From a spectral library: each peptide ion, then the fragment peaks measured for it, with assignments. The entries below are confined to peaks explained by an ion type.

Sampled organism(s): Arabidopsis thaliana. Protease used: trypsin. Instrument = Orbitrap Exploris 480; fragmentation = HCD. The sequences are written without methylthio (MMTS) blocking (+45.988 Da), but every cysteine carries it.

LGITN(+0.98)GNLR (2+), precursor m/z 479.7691
143.118 14 a(2)
171.113 13 b(2)
175.120 16 y(1)
187.145 5 int. IT-CO
197.129 3 int. IT-H2O
215.140 5 int. IT
217.082 2 int. TN(+0.98)
272.162 2 int. GIT
284.197 2 b(3)
288.205 2 y(2)
414.223 6 y(8)-H2O++
459.269 37 y(4)
574.297 32 y(5)
657.333 3 y(6)-H2O
675.344 100 y(6)
788.429 13 y(7)
827.439 4 y(8)-H2O
845.450 55 y(8)
Confidence in the match: 99%

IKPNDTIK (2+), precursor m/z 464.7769
129.103 100 y(1)-H2O
130.087 6 y(1)-NH3
147.113 8 y(1)
225.160 3 b(2)-NH3
242.187 4 b(2)
260.197 2 y(2)
327.131 4 int. PND
344.188 4 y(6)++
361.246 3 y(3)
408.236 5 y(7)++
428.179 7 int. PNDT
476.273 3 y(4)
541.263 3 int. PNDTI
590.316 4 y(5)
669.357 2 b(6)
687.368 54 y(6)
815.465 3 y(7)
Confidence in the match: 99%

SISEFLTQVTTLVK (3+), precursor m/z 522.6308
120.081 32 immonium F
130.087 5 y(1)-NH3
147.113 12 y(1)
173.129 100 a(2)
189.088 7 int. SE-CO
201.124 18 b(2)
203.104 2 int. TT
215.140 5 int. LT
217.083 23 int. SE
230.115 6 int. TQ
233.166 8 int. FL-CO
246.182 10 y(2)
261.160 3 int. FL
270.146 3 b(3)-H2O
298.177 5 int. TTL-H2O
316.188 5 int. TTL
359.267 5 y(3)
364.152 20 int. SEF
385.743 3 y(7)-H2O++
399.189 7 b(4)-H2O
415.257 5 int. VTTL
417.197 5 b(4)
460.316 7 y(4)
546.256 4 b(5)-H2O
561.362 25 y(5)
660.430 22 y(6)
771.465 10 y(7)-NH3
788.490 9 y(7)
889.542 17 y(8)
1002.621 6 y(9)
Confidence in the match: 99%